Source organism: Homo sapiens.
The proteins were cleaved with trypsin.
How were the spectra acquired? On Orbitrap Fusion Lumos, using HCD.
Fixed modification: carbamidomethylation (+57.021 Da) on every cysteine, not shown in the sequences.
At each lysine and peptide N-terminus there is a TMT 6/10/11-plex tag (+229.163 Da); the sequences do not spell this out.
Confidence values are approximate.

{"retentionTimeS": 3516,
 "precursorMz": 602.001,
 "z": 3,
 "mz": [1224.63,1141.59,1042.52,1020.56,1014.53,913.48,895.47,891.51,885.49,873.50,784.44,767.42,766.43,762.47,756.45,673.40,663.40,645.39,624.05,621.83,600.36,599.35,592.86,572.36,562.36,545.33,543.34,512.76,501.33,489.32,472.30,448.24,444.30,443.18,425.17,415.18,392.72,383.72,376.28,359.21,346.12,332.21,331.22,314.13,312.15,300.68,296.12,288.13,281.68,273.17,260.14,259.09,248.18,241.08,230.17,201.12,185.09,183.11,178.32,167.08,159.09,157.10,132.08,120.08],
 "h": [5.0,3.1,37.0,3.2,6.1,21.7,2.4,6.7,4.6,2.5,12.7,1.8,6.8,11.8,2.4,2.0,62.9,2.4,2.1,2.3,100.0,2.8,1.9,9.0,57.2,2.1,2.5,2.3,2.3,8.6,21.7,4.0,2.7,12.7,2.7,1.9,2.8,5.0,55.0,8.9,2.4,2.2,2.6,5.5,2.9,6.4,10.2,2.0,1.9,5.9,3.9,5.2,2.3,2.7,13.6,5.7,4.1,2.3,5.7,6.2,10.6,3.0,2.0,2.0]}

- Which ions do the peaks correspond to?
  376.28: y1 +K, 562.36: y2 +W, 281.68: y2++, 663.40: y3 +T, 332.21: y3++, 762.47: y4 +V, 891.51: y5 +E, 1020.56: y6 +E, 359.21: b1 +E, 472.30: b2 +L, 600.36: b3 +Q, 784.44: b5 +PS, 913.48: b6 +E, 1042.52: b7 +E, 1141.59: b8 +V, 545.33: y2-NH3, 273.17: y2-NH3++, 645.39: y3-H2O, 873.50: y5-H2O, 766.43: b5-H2O, 767.42: b5-NH3, 895.47: b6-H2O, 1224.63: b9-H2O, 331.22: a1, 444.30: a2, 572.36: a3, 756.45: a5, 885.49: a6, 1014.53: a7, 157.10: int. PS-CO, 167.08: int. PS-H2O, 183.11: int. VT-H2O, 185.09: int. PS, 201.12: int. VT, 241.08: int. EE-H2O, 259.09: int. EE, 260.14: int. TW-CO, 288.13: int. TW, 296.12: int. PSE-H2O, 314.13: int. PSE, 346.12: int. SEE, 443.18: int. PSEE, 159.09: imm. W, 230.17: whole tag

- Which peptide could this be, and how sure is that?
  ELQPSEEVTWK - 0.99